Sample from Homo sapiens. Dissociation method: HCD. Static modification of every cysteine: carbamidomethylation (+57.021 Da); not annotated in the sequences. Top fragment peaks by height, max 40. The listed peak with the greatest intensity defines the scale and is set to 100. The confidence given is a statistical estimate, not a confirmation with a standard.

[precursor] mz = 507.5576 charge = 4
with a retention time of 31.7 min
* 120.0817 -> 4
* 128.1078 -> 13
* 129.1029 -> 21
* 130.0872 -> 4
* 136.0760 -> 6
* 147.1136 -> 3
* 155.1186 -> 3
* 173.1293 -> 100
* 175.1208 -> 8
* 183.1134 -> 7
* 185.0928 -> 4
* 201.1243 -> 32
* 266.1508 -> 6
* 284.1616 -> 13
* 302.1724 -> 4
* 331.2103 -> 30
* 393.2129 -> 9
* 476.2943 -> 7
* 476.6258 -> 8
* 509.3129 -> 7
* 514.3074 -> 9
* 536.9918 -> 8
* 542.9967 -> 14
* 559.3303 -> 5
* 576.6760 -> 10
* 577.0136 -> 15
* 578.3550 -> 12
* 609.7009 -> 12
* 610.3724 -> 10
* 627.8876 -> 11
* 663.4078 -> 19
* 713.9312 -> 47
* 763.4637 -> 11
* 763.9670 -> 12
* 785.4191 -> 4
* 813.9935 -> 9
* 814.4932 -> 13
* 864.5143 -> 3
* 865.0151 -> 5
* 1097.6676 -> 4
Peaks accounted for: a2 at 173.1293; y13++ at 713.9312; b2 at 201.1243; y3 at 331.2103; y12++ at 663.4078; y16+++ isotope at 577.0136; y15+++ at 542.9967; int VTT-H2O at 284.1616; y15++ isotope at 814.4932; y10++ at 578.3550; y14++ isotope at 763.9670; y17+++ at 609.7009; y11++ at 627.8876; y14++ at 763.4637; y16+++ at 576.6760; y9++ at 514.3074; y15++ at 813.9935; y13+++ isotope at 476.6258; y1 at 175.1208; y13+++ at 476.2943; y14+++ at 509.3129; b2-H2O at 183.1134; y16++ isotope at 865.0151; int VTT at 302.1724; y16++ at 864.5143
Putative peptide: TVVTTVTAVKTKPRVDVGR (99%)
Chemical formula: C88H159N27O27 | Calculated mass: 2026.1899 Da | Mass error: +5.6 ppm | Share of listed intensity explained: 80% | Cleavages seen: 11 of 18 | Protein match: C2 domain-containing protein 2 (C2CD2, Q9Y426) | Taxon: Homo sapiens | Residues whose order the peaks leave open: T1-V2, T11-D16, V17-G18